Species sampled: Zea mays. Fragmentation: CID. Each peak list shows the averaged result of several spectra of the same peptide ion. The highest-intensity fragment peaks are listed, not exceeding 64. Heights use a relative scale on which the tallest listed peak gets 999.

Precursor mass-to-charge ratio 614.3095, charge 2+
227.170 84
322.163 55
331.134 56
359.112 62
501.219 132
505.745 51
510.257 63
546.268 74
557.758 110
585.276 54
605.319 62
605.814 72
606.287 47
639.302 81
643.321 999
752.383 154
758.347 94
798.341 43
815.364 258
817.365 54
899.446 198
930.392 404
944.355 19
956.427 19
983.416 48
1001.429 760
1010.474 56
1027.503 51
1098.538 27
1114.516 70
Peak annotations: 546.268 y4; 643.321 y5; 322.163 y5²⁺; 758.347 y6; 815.364 y7; 930.392 y8; 1001.429 y9; 501.219 y9²⁺; 1114.516 y10; 557.758 y10²⁺; 227.170 b2; 585.276 b6; 798.341 y7-NH3; 983.416 y9-H2O; 359.112 internal-ADGD
Proposed peptide: LLADGDPSFHR (99%)
Modifications: none
Elemental formula: C54H82N16O17
Calculated mass: 1226.6044 Da
Backbone bonds with an ion: 7 of 10
Order not shown by the fragments: S8-R11